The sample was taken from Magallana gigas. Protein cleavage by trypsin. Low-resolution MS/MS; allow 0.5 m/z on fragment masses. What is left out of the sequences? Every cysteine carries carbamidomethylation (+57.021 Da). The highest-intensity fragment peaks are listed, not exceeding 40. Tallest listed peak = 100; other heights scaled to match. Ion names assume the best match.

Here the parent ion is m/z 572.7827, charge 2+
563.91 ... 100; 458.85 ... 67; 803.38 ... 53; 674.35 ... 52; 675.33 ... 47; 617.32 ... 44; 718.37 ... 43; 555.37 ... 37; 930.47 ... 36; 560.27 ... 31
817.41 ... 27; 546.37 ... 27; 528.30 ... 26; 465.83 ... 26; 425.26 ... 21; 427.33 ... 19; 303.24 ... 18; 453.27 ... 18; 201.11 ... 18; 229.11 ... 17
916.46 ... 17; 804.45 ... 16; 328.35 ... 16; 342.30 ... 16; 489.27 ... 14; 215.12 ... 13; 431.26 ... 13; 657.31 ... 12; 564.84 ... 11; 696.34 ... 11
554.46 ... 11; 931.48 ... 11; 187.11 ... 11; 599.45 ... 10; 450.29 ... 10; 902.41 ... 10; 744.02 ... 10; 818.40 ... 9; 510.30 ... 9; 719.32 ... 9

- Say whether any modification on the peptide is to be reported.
  Negative.

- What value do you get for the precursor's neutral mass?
  The m/z less the proton mass (1.00728), all multiplied by 2, is 1143.551 Da.

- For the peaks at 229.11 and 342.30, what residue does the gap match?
  The peaks are 113.19 apart, matching leucine or isoleucine (L/I) with residue mass 113.08.

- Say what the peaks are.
  m/z 201.11: a2
m/z 229.11: b2
m/z 303.24: y2
m/z 342.30: b3
m/z 453.27: b4-NH3
m/z 458.85: y7(2+)
m/z 528.30: y4-H2O
m/z 546.37: y4
m/z 563.91: precursor-H2O(2+)
m/z 599.45: b5
m/z 657.31: y5-H2O
m/z 675.33: y5
m/z 803.38: y6
m/z 804.45: y6 iso1
m/z 916.46: y7

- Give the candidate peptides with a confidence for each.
  DIIQEQDQR
Assignment confidence: 0.98

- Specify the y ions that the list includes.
  y2, y4, y5, y6 and y7.

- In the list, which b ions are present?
  b2, b3 and b5.

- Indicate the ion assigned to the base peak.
  Peak at m/z 563.91, assigned precursor-H2O(2+): the whole peptide after loss of water.

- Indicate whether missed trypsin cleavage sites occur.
  The peptide contains none.